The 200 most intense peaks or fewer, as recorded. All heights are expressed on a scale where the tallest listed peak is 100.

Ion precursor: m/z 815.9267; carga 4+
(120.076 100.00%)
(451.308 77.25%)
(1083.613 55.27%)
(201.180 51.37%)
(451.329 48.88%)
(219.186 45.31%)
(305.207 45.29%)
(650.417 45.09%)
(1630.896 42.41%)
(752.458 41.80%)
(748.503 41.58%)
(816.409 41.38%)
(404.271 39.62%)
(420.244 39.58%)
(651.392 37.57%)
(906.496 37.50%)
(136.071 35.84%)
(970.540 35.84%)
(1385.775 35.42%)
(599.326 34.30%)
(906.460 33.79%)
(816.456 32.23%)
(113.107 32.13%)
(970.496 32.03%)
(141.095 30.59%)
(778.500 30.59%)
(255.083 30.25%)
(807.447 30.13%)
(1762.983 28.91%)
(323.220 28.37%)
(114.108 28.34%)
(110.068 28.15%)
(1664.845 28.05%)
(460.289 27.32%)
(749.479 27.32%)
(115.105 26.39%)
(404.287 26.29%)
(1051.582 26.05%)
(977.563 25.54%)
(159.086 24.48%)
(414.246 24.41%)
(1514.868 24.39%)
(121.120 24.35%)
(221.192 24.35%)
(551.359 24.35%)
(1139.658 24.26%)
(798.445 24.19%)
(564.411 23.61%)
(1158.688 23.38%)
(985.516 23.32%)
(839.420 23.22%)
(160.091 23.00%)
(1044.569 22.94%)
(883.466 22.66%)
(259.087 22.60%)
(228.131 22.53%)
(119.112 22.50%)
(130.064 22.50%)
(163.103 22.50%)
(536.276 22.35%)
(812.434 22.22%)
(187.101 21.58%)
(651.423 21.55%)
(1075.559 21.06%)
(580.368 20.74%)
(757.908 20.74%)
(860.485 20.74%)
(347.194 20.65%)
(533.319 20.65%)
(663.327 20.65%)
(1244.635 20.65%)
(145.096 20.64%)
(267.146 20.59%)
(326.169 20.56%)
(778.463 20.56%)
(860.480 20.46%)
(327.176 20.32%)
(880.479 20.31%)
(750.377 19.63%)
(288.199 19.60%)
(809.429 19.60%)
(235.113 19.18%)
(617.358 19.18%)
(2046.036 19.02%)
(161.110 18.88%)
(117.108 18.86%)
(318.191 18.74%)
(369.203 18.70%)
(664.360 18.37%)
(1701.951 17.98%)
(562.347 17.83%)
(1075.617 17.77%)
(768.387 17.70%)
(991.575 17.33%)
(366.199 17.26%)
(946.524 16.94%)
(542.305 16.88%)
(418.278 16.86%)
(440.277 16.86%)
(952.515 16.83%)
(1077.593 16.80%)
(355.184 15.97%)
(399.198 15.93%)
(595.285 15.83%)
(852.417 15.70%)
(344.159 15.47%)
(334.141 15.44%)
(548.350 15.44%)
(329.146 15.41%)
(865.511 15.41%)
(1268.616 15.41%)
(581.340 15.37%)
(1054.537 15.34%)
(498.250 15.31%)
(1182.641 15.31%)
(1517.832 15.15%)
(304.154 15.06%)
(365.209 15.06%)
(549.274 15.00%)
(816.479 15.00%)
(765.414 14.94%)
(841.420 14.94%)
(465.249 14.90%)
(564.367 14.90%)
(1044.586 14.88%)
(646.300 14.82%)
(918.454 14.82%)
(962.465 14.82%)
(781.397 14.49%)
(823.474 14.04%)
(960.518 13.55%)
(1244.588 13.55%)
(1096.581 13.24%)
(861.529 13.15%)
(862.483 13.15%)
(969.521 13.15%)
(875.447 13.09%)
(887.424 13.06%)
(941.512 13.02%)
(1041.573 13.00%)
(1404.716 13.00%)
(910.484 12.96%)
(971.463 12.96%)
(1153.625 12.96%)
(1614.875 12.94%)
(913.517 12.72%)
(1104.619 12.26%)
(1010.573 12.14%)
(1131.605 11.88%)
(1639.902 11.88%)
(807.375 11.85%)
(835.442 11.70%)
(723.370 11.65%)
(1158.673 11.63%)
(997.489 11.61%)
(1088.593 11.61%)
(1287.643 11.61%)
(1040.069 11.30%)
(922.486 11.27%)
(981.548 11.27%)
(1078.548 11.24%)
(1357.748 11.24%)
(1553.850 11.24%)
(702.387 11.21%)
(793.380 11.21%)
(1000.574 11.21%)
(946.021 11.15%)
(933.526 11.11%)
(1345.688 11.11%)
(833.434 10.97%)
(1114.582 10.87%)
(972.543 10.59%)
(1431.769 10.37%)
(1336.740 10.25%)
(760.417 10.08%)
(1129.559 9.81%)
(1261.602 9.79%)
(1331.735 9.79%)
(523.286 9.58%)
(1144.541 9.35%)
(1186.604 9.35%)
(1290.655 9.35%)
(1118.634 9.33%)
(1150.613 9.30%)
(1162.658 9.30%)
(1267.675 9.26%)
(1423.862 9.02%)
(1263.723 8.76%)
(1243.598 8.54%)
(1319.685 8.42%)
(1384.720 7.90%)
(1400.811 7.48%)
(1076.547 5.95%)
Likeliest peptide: [iTRAQ8plex]-RANVDPSLVEEVFFGNVISANVGQAPAR
Probability: 90%
Theoretical neutral mass: 3259.7256 Da
Mass error: -14.7 ppm
Share of listed intensity explained: 13%
Cleavages seen: 12 of 27
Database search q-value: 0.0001
Protein: Acetoacetyl-coenzyme A thiolase (ACAT, A0A0R4UZT6)
Residues: 50-77
Precursor neutral mass: 3259.678 Da
Fragment annotation: 113.107 [reporter], 114.108 [reporter], 115.105 [reporter], 117.108 [reporter], 119.112 [reporter], 121.120 [reporter], 414.246 [y4], 542.305 [y5], 599.326 [y6], 757.908 [b11^2], 798.445 [b12-H2O^2], 807.447 [b12^2], 812.434 [y8], 860.485 [b5], 883.466 [y9], 970.496 [y10], 1044.569 [b7], 1139.658 [b8-H2O], 1182.641 [y12], 1331.735 [b22^2], 1385.775 [b10]

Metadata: The sample originates from Arachis hypogaea. Recorded for this sample: run type: fraction series; material: shell; extract: high-pH reversed-phase peptide fraction; itraq channels: mixed treatment conditions. Proteolytic enzyme: trypsin. Instrument used: TripleTOF 5600.